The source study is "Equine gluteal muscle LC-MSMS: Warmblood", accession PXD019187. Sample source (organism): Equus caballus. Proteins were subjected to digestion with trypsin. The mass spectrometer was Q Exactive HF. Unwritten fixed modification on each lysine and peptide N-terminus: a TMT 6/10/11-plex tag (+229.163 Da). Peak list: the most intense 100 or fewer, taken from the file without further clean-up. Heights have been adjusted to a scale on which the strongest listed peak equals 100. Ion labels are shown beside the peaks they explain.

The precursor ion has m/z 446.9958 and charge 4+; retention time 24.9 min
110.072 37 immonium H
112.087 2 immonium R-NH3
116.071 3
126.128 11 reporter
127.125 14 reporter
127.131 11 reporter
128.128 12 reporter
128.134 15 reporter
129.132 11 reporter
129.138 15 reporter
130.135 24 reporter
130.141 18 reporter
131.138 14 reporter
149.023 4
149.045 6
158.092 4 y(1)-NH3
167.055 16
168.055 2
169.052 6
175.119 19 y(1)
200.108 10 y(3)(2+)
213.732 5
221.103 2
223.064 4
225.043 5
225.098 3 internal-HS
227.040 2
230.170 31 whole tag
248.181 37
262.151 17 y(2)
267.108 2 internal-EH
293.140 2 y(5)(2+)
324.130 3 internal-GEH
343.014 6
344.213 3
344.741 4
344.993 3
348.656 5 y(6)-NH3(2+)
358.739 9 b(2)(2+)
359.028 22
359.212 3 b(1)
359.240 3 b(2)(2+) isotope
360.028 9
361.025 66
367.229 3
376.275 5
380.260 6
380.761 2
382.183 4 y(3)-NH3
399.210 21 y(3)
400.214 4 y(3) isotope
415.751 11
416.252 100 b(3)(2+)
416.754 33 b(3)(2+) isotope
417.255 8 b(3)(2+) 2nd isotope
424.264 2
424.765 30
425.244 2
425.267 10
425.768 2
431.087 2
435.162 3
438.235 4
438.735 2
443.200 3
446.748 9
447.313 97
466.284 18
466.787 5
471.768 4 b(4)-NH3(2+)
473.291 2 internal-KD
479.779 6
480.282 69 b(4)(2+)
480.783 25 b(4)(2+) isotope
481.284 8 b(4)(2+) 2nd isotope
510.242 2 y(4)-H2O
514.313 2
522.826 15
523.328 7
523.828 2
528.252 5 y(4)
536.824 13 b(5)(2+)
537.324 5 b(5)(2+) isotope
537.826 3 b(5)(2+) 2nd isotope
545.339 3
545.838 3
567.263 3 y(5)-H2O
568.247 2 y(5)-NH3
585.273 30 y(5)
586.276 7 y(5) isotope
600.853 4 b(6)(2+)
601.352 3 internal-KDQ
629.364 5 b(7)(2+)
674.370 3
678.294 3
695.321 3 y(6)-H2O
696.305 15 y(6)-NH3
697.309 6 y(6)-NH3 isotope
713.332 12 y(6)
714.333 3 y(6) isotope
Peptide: EKDQLQGEHSR 0.99
Modifications: only the fixed ones; Calculated monoisotopic mass: 1783.9583 Da; Precursor mass error: -2.3 ppm; Intensity explained: 60%; Bond coverage: 10 of 10; Neutral mass: 1783.954 Da; Residues the ladder does not order: none